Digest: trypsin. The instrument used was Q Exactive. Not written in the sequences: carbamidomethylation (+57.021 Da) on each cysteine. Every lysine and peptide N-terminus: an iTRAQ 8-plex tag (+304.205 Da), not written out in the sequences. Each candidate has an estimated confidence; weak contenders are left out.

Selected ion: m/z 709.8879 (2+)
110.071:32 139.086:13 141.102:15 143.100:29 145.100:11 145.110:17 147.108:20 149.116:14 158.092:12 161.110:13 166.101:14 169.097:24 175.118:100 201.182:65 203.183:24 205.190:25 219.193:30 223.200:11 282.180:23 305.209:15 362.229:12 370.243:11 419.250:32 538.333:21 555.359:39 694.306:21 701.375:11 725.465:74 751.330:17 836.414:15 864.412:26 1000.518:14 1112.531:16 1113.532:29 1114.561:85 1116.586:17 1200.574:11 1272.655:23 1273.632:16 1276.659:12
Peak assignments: no ion series assigned
Sequence: unknown